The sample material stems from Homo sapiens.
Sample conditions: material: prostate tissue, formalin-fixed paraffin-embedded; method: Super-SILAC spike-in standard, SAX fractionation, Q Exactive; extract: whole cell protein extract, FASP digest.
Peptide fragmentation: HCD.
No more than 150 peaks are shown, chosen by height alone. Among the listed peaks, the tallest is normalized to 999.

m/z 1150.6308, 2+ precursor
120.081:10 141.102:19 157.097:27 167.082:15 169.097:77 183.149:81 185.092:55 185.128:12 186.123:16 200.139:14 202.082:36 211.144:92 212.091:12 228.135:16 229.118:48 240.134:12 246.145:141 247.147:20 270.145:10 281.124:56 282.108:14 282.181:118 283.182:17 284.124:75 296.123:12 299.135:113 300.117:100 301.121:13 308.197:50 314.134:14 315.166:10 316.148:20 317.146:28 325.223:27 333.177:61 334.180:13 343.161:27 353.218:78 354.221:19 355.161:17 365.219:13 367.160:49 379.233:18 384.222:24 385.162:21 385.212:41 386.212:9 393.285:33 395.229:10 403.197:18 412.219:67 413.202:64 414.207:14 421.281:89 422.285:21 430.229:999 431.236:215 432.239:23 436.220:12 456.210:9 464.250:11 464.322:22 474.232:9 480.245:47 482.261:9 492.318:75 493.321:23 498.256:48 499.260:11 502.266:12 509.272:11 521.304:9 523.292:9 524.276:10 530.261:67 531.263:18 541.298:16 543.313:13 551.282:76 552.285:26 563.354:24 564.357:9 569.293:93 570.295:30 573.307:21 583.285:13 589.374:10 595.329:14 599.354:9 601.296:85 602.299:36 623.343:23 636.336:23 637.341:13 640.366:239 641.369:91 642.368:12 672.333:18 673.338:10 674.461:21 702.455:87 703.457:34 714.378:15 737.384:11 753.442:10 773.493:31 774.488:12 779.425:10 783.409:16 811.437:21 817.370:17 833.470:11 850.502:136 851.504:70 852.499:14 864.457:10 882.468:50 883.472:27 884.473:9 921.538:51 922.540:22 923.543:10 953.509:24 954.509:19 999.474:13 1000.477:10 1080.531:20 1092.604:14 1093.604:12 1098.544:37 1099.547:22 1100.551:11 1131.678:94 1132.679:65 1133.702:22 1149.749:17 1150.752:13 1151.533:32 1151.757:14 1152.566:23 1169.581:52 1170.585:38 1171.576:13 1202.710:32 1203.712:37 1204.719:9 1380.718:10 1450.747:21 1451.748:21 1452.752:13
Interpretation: SEPALAPADFVAPLAPLPIPSNL (almost certain)
Chemical formula: C108H170N24O31; Theoretical neutral mass: 2299.2464 Da; Error: +0.3 ppm; Share of listed intensity explained: 79%; Bond coverage: 15 of 22; Protein match: Protein transport protein Sec16A (SEC16A, O15027); Residues: 2205-2227; Species: Homo sapiens; Measured neutral mass: 2299.247 Da
Fragment ions:
imm(F)	120.08
int. PA-CO	141.10
int. PS-CO	157.10
int. PS-H2O	167.08
int. PA	169.10
int. PL-CO	183.15
int. PS	185.09
int. AL	185.13
int. SN	202.08
int. PL	211.14
y2-H2O	228.14
y2-NH3	229.12
int. APA	240.13
y2	246.15
y2 M+1	247.15
int. PSN-H2O	281.12
int. PAL	282.18
int. PAL M+1	283.18
int. PAD	284.12
b3-H2O	296.12
int. PSN	299.14
int. PLP	308.20
b3	314.13
y3-H2O	315.17
y3-NH3	316.15
y3	333.18
y3 M+1	334.18
int. PALA	353.22
int. PALA M+1	354.22
int. APAD	355.16
b4-H2O	367.16
int. PLAP	379.23
int. PIPS	395.23
y4-H2O	412.22
y4-NH3	413.20
y4-NH3 M+1	414.21
int. PLPI	421.28
int. PLPI M+1	422.29
y4	430.23
y4 M+1	431.24
y4 M+2	432.24
b5-H2O	480.25
int. PLAPL	492.32
int. PLAPL M+1	493.32
b5	498.26
b5 M+1	499.26
int. PIPSN	509.27
int. PALAPA	521.30
int. PADFV	530.26
int. PADFV M+1	531.26
a6	541.30
y5	543.31
b6-H2O	551.28
b6-H2O M+1	552.29
b6	569.29
b6 M+1	570.30
int. PLAPLP	589.37
int. PADFVA	601.30
int. PADFVA M+1	602.30
y6-NH3	623.34
y6	640.37
y6 M+1	641.37
y6 M+2	642.37
b8	737.38
y7	753.44
y8-NH3	833.47
y8	850.50
y8 M+1	851.50
y9	921.54
y9 M+1	922.54
y9 M+2	923.54
b10	999.47
b10 M+1	1000.48
b11-H2O	1080.53
b11	1098.54
b11 M+1	1099.55
b11 M+2	1100.55
y11	1131.68
y11 M+1	1132.68
b12	1169.58
b12 M+1	1170.59
y12	1202.71
y12 M+1	1203.71
y12 M+2	1204.72
b15	1450.75
b15 M+1	1451.75
b15 M+2	1452.75